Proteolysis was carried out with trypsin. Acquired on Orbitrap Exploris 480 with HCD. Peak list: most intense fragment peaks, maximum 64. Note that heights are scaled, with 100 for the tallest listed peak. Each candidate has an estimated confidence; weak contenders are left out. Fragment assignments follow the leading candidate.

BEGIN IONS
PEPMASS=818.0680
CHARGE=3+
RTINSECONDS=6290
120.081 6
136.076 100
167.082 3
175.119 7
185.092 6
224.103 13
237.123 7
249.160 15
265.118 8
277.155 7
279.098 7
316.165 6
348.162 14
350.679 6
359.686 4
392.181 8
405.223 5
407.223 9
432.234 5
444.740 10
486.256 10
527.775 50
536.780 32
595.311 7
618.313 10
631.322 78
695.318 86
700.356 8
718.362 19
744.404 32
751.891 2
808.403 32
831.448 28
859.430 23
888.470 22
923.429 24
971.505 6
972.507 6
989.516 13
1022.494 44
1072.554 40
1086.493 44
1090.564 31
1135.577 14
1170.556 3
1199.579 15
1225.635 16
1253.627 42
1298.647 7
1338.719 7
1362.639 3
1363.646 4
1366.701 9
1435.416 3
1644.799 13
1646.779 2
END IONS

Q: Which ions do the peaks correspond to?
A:
mz,ion
120.081,imm. F
136.076,imm. Y
175.119,y1
237.123,internal-TY-CO
249.160,internal-YI-CO
265.118,internal-TY
277.155,internal-YI
279.098,internal-YD
316.165,b5++
348.162,y5++
350.679,b6-H2O++
359.686,b6++
392.181,internal-IYD
405.223,y3-CH4SO
407.223,b7-H2O++
432.234,b3
444.740,b8++
486.256,b9-H2O++
536.780,b10-H2O++
618.313,b11-H2O++
631.322,y5-CH4SO
695.318,y5
700.356,b6-H2O
718.362,b6
744.404,y6-CH4SO
808.403,y6
831.448,b7
859.430,y7-CH4SO
888.470,b8
923.429,y7
971.505,b9-H2O
972.507,b9-H2O iso1
989.516,b9
1022.494,y8-CH4SO
1072.554,b10-H2O
1086.493,y8
1090.564,b10
1135.577,y9-CH4SO
1199.579,y9
1225.635,a11
1253.627,b11
1298.647,y10-CH4SO
1338.719,a12
1362.639,y10
1363.646,y10 iso1
1366.701,b12
1644.799,b14

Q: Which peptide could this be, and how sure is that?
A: RFQAQSLGTTYIYDIPEM(+15.99)FR
Estimated confidence: almost certain

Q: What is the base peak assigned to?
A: m/z 136.076 corresponds to imm. Y, i.e. the immonium ion of tyrosine.